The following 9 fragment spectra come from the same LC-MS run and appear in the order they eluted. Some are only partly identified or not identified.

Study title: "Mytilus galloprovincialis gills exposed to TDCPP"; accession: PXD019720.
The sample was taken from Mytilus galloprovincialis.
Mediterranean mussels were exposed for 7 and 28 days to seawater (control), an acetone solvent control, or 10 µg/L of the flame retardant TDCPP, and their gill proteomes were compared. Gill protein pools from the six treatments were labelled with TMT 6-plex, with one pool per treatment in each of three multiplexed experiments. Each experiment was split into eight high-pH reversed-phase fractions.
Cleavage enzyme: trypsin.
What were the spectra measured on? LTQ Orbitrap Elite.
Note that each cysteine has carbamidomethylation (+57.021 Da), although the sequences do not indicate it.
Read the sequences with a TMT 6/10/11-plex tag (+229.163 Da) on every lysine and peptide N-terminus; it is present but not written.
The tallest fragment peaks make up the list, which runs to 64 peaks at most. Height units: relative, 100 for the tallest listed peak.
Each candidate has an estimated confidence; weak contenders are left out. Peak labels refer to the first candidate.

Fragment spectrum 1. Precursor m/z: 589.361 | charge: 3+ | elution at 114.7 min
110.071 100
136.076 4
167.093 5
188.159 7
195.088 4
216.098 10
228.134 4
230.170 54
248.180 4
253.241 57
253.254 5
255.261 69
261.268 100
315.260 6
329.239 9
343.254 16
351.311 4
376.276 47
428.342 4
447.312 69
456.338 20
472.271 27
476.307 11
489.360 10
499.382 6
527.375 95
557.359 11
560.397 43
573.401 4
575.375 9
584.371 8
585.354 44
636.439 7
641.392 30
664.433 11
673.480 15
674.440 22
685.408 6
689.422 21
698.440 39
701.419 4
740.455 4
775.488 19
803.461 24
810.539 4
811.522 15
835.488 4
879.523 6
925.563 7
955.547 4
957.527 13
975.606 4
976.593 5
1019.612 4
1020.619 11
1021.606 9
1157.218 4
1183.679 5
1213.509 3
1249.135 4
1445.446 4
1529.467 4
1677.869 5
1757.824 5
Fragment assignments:
immonium H: 110.071
whole tag: 230.170
y1: 376.276
y2: 447.312
b3: 472.271
a4: 557.359
y3: 584.371
b4: 585.354
y4: 641.392
b5: 698.440
y5: 740.455
b6: 811.522
b7: 925.563
y7: 955.547
Possible sequences:
- AGNILLNTVGHAK (0.99)
Modified residues: only the fixed ones
Chemical formula: C73[13C]8H138N20[15N]2O21
Monoisotopic mass: 1765.0616 Da
Backbone bonds with an ion: 10 of 12
Precursor neutral mass: 1765.061 Da
Further peaks fit a co-eluting peptide: VFVNNPGHLAIK/3 at m/z 589.69, with b2 476.307, y2 489.360, y3 560.397, b3 575.375, y4 673.480, b4 689.422, b5 803.461, y5 810.539, b7 957.527

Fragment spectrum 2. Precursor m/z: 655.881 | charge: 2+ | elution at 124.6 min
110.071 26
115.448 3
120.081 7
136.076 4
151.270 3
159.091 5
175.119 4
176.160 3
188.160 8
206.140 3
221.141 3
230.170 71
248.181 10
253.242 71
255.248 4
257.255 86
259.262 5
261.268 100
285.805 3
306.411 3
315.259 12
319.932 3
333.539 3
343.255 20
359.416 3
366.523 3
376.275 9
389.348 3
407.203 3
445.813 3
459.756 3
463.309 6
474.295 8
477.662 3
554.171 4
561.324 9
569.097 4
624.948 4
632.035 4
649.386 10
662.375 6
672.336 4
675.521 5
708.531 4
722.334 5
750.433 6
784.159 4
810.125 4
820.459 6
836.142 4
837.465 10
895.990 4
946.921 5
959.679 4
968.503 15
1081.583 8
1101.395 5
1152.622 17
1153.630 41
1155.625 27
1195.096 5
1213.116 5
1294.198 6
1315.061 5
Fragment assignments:
immonium W: 159.091
whole tag: 230.170
a1: 315.259
b1: 343.255
y1: 376.275
y2: 463.309
b2: 474.295
b3: 561.324
y3: 649.386
b4: 662.375
y4: 750.433
y5: 837.465
y6: 968.503
Possible sequences:
- LMSTWSK (0.50)
- IMSTWSK (0.50)
Precursor neutral mass: 1309.747 Da

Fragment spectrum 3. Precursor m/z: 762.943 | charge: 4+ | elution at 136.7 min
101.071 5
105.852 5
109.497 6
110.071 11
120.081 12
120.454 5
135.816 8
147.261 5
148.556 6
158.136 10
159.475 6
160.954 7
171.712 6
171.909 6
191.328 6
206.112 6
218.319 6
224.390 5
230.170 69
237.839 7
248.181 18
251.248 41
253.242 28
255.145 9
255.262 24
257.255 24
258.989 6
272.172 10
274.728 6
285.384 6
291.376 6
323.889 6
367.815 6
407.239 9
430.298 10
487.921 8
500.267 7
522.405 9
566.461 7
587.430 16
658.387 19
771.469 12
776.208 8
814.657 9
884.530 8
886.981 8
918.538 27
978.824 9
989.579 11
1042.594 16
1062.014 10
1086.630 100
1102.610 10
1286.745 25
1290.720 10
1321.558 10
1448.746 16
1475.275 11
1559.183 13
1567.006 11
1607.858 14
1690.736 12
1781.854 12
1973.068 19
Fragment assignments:
immonium Q: 101.071
immonium F: 120.081
whole tag: 230.170
y2-NH3: 255.145
y2: 272.172
b1: 587.430
y6: 658.387
y7: 771.469
y8: 918.538
y9: 989.579
y10: 1086.630
b8: 1290.720
Possible sequences:
- KITCQSGGISDKPAFLATLTPR (0.90)
Modified residues: only the fixed ones
Chemical formula: C127[13C]12H233N32[15N]3O38S
Monoisotopic mass: 3047.7410 Da
Backbone bonds with an ion: 8 of 21
Protein's organism: Mytilus galloprovincialis
Precursor neutral mass: 3047.743 Da

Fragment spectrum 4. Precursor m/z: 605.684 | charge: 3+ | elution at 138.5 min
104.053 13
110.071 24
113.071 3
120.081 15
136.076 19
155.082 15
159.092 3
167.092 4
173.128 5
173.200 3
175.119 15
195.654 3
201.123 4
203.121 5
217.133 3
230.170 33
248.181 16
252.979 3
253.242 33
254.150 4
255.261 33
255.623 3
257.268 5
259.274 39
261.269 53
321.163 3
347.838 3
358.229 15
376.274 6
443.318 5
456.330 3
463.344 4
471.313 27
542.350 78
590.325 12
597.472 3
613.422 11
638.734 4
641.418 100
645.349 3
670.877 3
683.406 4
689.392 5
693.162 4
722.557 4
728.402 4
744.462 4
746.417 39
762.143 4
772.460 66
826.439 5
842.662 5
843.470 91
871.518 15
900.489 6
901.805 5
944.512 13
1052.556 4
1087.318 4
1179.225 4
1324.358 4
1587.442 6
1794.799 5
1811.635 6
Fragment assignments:
immonium M: 104.053
int. PG: 155.082
int. VT-CO: 173.128
y1: 175.119
int. VT: 201.123
whole tag: 230.170
int. PGV: 254.150
b1: 358.229
a2: 443.318
b2: 471.313
b3: 542.350
y5: 590.325
a4: 613.422
b4: 641.418
y6: 689.392
y7-H2O: 728.402
a5: 744.462
y7: 746.417
b5: 772.460
y8-NH3: 826.439
y8: 843.470
y9: 944.512
Possible sequences:
- QLAVMVTPGVSQSLR (0.99)
Modified residues: only the fixed ones
Chemical formula: C76[13C]4H140N21[15N]O23S
Monoisotopic mass: 1814.0287 Da
Backbone bonds with an ion: 11 of 14
Protein's organism: Mytilus galloprovincialis
Precursor neutral mass: 1814.030 Da

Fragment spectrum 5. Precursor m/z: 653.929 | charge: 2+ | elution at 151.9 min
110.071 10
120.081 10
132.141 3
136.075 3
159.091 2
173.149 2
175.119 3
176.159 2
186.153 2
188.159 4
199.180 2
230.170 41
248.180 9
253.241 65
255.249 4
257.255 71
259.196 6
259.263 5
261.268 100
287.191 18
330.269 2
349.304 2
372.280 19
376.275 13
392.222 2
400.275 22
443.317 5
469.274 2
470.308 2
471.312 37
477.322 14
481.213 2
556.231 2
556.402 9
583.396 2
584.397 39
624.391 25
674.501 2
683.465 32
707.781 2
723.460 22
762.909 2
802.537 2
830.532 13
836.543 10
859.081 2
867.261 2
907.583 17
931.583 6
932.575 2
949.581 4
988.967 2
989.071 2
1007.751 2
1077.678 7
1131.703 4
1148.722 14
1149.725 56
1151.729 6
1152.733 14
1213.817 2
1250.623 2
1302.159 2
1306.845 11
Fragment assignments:
immonium F: 120.081
whole tag: 230.170
a1: 259.196
b1: 287.191
a2: 372.280
y1: 376.275
b2: 400.275
a3: 443.317
b3: 471.312
y2: 477.322
a4: 556.402
b4: 584.397
y3: 624.391
b5: 683.465
y4: 723.460
a6: 802.537
b6: 830.532
y5: 836.543
y6: 907.583
b7: 931.583
precursor: 1306.845
Possible sequences:
- GIALVFTK (0.99)
Modified residues: only the fixed ones
Chemical formula: C57[13C]8H109N11[15N]2O14
Monoisotopic mass: 1305.8426 Da
Backbone bonds with an ion: 7 of 7
Protein's organism: Mytilus galloprovincialis
Precursor neutral mass: 1305.843 Da

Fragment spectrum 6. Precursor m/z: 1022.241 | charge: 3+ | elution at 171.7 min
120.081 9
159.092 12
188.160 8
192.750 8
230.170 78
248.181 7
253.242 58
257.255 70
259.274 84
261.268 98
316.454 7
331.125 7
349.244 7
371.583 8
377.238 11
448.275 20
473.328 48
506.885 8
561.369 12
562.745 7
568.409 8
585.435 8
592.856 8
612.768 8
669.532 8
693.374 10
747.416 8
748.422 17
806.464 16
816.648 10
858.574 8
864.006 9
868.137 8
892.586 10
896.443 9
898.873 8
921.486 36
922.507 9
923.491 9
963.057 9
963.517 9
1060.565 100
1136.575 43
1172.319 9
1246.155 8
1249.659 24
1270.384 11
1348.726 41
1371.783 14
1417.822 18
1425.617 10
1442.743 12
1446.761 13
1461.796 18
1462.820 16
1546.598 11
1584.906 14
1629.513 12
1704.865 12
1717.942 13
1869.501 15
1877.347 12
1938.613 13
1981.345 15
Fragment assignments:
immonium F: 120.081
immonium W: 159.092
whole tag: 230.170
int. DTN: 331.125
a1: 349.244
b1: 377.238
b2: 448.275
y2: 473.328
b5: 693.374
y5: 748.422
b6: 806.464
b7: 921.486
y7: 963.517
y8: 1060.565
b9: 1136.575
b10: 1249.659
b11: 1348.726
y9: 1417.822
Possible sequences:
- FATGSIDTNIVIWKPSQGMSPK (0.99)
Modified residues: only the fixed ones
Chemical formula: C131[13C]12H229N30[15N]3O38S
Monoisotopic mass: 3063.7036 Da
Backbone bonds with an ion: 13 of 21
Protein's organism: Mytilus galloprovincialis
Precursor neutral mass: 3063.701 Da

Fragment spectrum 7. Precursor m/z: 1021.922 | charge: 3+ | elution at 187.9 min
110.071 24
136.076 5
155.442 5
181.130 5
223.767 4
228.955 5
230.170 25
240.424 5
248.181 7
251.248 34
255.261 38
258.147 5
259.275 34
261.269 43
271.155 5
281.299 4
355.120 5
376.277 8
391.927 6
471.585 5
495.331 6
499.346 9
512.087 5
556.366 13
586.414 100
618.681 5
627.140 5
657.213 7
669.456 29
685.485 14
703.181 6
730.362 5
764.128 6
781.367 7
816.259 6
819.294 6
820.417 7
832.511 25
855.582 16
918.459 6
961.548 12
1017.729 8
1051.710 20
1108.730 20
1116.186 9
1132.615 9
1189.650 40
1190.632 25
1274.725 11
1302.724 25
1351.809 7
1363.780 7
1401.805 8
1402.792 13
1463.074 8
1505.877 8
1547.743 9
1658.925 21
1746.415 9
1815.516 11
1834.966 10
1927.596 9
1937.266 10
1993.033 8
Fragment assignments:
immonium H: 110.071
immonium Y: 136.076
whole tag: 230.170
int. VSA: 258.147
int. CHG: 355.120
y1: 376.277
b3: 499.346
b4: 556.366
y3: 586.414
b5: 669.456
y4: 685.485
b6: 832.511
y6: 855.582
b7: 961.548
y8: 1051.710
y9: 1108.730
b9: 1132.615
b10: 1189.650
a11: 1274.725
b11: 1302.724
b12: 1401.805
b15: 1658.925
Possible sequences:
- IGVGIYENGGIVSAVCHGPVGLVPLK (0.99)
Modified residues: only the fixed ones
Chemical formula: C134[13C]8H233N33[15N]2O37S
Monoisotopic mass: 3062.7356 Da
Backbone bonds with an ion: 16 of 25
Protein's organism: Mytilus galloprovincialis
Precursor neutral mass: 3062.744 Da

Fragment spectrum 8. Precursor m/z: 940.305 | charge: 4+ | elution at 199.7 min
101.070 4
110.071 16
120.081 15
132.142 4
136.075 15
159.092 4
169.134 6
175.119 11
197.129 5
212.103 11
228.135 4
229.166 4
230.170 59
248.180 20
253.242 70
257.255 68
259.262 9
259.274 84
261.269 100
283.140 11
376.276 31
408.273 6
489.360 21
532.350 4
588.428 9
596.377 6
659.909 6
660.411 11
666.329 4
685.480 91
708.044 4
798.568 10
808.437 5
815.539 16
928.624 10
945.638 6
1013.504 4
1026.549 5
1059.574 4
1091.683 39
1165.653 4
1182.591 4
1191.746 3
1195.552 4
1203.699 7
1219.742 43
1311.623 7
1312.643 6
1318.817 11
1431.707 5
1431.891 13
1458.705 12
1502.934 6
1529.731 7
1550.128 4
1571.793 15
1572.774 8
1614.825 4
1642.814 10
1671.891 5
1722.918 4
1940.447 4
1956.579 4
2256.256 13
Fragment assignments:
immonium Q: 101.070
immonium F: 120.081
immonium Y: 136.075
whole tag: 230.170
int. APN: 283.140
y1: 376.276
b3++: 408.273
y2: 489.360
y3: 588.428
b7++: 659.909
y4: 685.480
y5: 798.568
b3: 815.539
b4: 928.624
y6: 945.638
b5: 1091.683
a6: 1191.746
b6: 1219.742
b7: 1318.817
b8: 1431.891
b9: 1502.934
y15: 2256.256
Possible sequences:
- KLDLYQVLAPNAYSYKEEFIPVIK (0.99)
Modified residues: only the fixed ones
Chemical formula: C168[13C]16H289N33[15N]4O45
Monoisotopic mass: 3757.1881 Da
Backbone bonds with an ion: 13 of 23
Protein's organism: Mytilus galloprovincialis
Precursor neutral mass: 3757.191 Da

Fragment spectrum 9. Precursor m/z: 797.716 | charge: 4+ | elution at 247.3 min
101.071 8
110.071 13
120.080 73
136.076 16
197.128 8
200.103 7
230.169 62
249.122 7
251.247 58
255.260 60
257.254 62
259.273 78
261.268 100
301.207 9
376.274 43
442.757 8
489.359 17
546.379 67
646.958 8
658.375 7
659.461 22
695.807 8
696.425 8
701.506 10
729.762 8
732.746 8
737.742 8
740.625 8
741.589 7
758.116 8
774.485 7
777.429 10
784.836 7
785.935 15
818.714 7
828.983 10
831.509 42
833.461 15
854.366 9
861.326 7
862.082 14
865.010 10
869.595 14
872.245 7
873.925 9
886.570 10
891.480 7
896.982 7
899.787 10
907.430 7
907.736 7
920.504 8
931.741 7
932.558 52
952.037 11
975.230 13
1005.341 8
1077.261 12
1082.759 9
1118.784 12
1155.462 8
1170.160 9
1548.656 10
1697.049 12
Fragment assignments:
immonium Q: 101.071
immonium F: 120.080
immonium Y: 136.076
whole tag: 230.169
b1: 301.207
y1: 376.274
y2: 489.359
y3: 546.379
y4: 659.461
int. PKPGS: 696.425
y5: 774.485
b10-NH3++: 777.429
b10++: 785.935
y6: 831.509
y7: 932.558
b17-H2O++: 1170.160
Possible sequences:
- APKPGSYYFTIFAQLLTGDIGIK (0.90)
Modified residues: only the fixed ones
Chemical formula: C144[13C]12H242N29[15N]3O38
Monoisotopic mass: 3186.8301 Da
Backbone bonds with an ion: 9 of 22
Protein's organism: Mytilus galloprovincialis
Precursor neutral mass: 3186.835 Da